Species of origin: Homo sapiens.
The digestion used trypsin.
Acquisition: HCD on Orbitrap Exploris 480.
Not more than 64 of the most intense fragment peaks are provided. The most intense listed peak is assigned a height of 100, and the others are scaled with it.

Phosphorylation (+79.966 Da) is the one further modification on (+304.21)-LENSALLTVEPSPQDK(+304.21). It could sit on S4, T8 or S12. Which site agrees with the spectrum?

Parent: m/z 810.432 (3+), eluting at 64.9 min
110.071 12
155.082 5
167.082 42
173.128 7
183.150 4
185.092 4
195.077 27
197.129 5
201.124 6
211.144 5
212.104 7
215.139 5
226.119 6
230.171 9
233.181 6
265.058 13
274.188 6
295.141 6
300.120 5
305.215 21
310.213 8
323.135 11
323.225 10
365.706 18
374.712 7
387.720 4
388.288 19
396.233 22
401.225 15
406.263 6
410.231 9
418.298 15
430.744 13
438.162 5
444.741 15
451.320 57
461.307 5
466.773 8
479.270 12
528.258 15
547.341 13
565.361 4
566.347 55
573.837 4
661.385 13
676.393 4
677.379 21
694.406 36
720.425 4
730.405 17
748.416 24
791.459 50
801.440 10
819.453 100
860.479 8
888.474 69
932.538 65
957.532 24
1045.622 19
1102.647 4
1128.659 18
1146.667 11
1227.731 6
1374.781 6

The modified residue is S12: (+304.21)-LENSALLTVEPS(+79.97)PQDK(+304.21). Supporting ion data: y6 2+ at 528.258, b8 at 1146.667 and b10 at 1374.781. Fit: S12, not T8. Agreement with b4 at 748.416, b5 at 819.453 and b6 at 932.538 is found for S12 but not for S4.

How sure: secure, 99%
Annotated peaks: int TV-CO at 173.128, int LT-H2O at 197.129, int TV at 201.124, int LT at 215.139, int PQ at 226.119, int PS(+79.97) at 265.058, tag ion at 305.215, y4-NH3 2+ at 387.720, y4 2+ at 396.233, b1 at 418.298, y5-H3PO4 2+ at 430.744, y1 at 451.320, y6-H3PO4 2+ at 479.270, y6 2+ at 528.258, b2 at 547.341, y2 at 566.347, b3 at 661.385, y3-H2O at 676.393, y3-NH3 at 677.379, y3 at 694.406, a4 at 720.425, b4-H2O at 730.405, b4 at 748.416, y4 at 791.459, b5-H2O at 801.440, b5 at 819.453, y5-H3PO4 at 860.479, b6 at 932.538, y6-H3PO4 at 957.532, b7 at 1045.622, b8-H2O at 1128.659, b8 at 1146.667, b9-H2O at 1227.731, b10 at 1374.781